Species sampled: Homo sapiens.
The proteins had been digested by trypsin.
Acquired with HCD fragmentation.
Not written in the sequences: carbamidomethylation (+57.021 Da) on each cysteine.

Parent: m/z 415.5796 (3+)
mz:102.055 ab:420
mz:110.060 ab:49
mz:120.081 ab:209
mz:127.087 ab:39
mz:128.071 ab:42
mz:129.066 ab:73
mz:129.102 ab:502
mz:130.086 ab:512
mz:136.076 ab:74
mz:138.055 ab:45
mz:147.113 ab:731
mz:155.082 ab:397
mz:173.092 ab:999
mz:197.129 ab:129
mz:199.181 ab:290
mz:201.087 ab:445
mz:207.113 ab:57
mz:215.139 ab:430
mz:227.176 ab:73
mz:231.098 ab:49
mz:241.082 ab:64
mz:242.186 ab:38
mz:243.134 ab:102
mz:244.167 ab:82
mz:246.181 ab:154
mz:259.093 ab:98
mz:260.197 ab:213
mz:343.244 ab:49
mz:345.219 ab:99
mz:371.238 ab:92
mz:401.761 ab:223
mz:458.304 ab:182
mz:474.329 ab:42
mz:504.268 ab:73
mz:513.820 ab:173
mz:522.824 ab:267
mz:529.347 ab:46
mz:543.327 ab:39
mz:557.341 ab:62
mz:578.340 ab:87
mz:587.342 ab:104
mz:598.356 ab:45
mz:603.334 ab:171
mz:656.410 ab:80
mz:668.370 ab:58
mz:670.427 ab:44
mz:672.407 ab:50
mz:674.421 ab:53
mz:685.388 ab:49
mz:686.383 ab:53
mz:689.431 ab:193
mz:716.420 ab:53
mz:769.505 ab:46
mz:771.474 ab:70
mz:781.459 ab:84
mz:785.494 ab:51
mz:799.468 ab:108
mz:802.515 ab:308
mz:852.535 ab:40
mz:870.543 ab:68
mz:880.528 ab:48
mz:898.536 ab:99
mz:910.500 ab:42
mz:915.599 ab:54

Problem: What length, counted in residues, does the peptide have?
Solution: 11 amino acid residues.

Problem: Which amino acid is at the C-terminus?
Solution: The residue is lysine (K).

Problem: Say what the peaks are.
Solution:
* 147.113 = y1 +K
* 246.181 = y2 +V
* 689.431 = y6
* 345.219 = y6++
* 802.515 = y7 +L
* 401.761 = y7++
* 915.599 = y8 +I
* 458.304 = y8++
* 522.824 = y9++ +E
* 587.342 = y10++ +E
* 201.087 = b2 +AE
* 129.102 = y1-H2O
* 130.086 = y1-NH3
* 215.139 = y4-NH3++
* 672.407 = y6-NH3
* 785.494 = y7-NH3
* 513.820 = y9-H2O++
* 578.340 = y10-H2O++
* 173.092 = a2
* 199.181 = IL-CO internal
* 227.176 = IL internal
* 231.098 = EE-CO internal
* 241.082 = EE-H2O internal
* 243.134 = EI internal
* 259.093 = EE internal
* 102.055 = E immonium

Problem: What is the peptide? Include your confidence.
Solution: AEEILSRSIVK
Assignment confidence: very high, 99%

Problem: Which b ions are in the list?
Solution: b2.

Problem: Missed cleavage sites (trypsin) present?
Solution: 1 missed, following R7.

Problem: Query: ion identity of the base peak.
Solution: m/z 173.092 is identified as a2, representing the first 2 residues (AE), charge 1+, minus CO.